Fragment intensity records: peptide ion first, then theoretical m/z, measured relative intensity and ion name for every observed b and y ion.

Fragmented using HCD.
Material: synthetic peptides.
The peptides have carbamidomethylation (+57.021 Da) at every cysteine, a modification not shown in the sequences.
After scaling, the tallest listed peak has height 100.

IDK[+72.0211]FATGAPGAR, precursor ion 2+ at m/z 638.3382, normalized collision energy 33
175.12 100 y(1)
229.12 23 b(2)
400.23 38 y(4)
403.21 7 b(7)++
429.23 42 b(3)
528.29 30 y(6)
576.30 11 b(4)
629.34 75 y(7)
700.37 77 y(8)
847.44 64 y(9)
1047.56 10 y(10)
1162.59 15 y(11)

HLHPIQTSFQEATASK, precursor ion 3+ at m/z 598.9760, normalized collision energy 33
147.11 46 y(1)
234.14 45 y(2)
243.13 18 b(4)++
251.15 65 b(2)
299.68 17 b(5)++
305.18 28 y(3)
363.71 77 b(6)++
367.69 4 y(7)++
388.21 100 b(3)
406.23 42 y(4)
414.23 17 b(7)++
441.22 9 y(8)++
457.75 10 b(8)++
477.27 47 y(5)
485.26 8 b(4)
531.28 6 b(9)++
595.31 5 b(10)++
598.35 79 b(5)
599.29 65 y(11)++
606.31 70 y(6)
659.83 6 b(11)++
695.35 6 b(12)++
726.40 23 b(6)
734.37 53 y(7)
827.45 4 b(7)
881.44 66 y(8)
914.48 10 b(8)
968.47 50 y(9)
1061.55 10 b(9)
1069.52 63 y(10)
1197.57 21 y(11)

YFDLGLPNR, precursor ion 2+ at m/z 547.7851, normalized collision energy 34
175.12 14 y(1)
289.16 1 y(2)
311.14 14 b(2)
386.21 35 y(3)
426.17 31 b(3)
499.30 10 y(4)
556.32 67 y(5)
596.27 1 b(5)
669.40 54 y(6)
784.43 100 y(7)
931.50 21 y(8)

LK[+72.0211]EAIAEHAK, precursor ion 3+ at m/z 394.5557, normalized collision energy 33
147.11 67 y(1)
178.11 5 y(3)++
218.15 51 y(2)
278.15 13 y(5)++
314.21 100 b(2)
334.69 6 y(6)++
355.21 51 y(3)
443.25 64 b(3)
484.25 26 y(4)
514.29 32 b(4)
555.29 75 y(5)
668.37 12 y(6)
739.41 16 y(7)

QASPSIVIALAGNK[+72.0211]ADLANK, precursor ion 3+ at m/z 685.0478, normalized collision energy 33
147.11 94 y(1)
200.10 18 b(2)
261.16 46 y(2)
287.14 14 b(3)
332.19 42 y(3)
445.28 32 y(4)
560.30 34 y(5)
584.30 43 b(6)
631.34 46 y(6)
683.37 100 b(7)
796.46 17 b(8)
831.46 24 y(7)
835.48 16 y(16)++
945.50 14 y(8)
1073.56 66 y(10)
1186.64 24 y(11)
1257.68 16 y(12)

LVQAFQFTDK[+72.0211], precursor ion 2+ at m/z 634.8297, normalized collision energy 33
213.16 46 b(2)
334.16 42 y(2)
341.22 31 b(3)
412.26 4 b(4)
435.21 44 y(3)
578.29 4 y(9)++
582.28 65 y(4)
710.34 26 y(5)
857.40 73 y(6)
928.44 100 y(7)
1056.50 70 y(8)
1155.57 15 y(9)

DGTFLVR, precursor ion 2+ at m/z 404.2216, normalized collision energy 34
173.06 15 b(2)
175.12 95 y(1)
267.67 3 y(4)++
274.10 10 b(3)
274.19 54 y(2)
387.27 100 y(3)
534.34 93 y(4)
635.39 16 y(5)
692.41 2 y(6)

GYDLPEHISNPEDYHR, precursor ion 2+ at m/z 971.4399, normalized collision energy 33
175.12 45 y(1)
221.09 24 b(2)
312.18 6 y(2)
336.12 80 b(3)
475.24 56 y(3)
590.27 17 y(4)
634.29 29 y(10)++
747.34 26 y(12)++
803.88 14 y(13)++
812.36 21 b(7)
816.36 52 y(6)
925.44 12 b(8)
930.41 19 y(7)
1017.44 100 y(8)
1126.52 11 b(10)
1130.52 56 y(9)
1267.58 23 y(10)
1396.62 11 y(11)
1467.64 7 b(13)
1493.68 48 y(12)

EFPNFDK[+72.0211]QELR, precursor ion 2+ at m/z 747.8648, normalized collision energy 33
175.12 38 y(1)
277.12 9 b(2)
288.20 30 y(2)
373.21 1 y(5)++
417.25 17 y(3)
504.26 3 y(7)++
545.30 28 y(4)
561.28 4 y(8)++
609.81 100 y(9)++
660.81 1 b(10)++
683.34 2 y(10)++
745.42 70 y(5)
860.45 72 y(6)
1007.52 91 y(7)
1121.56 83 y(8)
1218.61 98 y(9)

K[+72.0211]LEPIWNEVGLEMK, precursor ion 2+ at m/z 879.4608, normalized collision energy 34
147.11 29 y(1)
278.15 21 y(2)
314.21 67 b(2)
407.20 9 y(3)
443.25 100 b(3)
577.30 41 y(5)
676.37 20 b(11)++
676.37 20 y(6)
805.41 12 y(7)
806.41 10 b(13)++
919.46 16 y(8)
1105.53 25 y(9)
1218.62 6 y(10)
1315.67 28 y(11)
1444.71 7 y(12)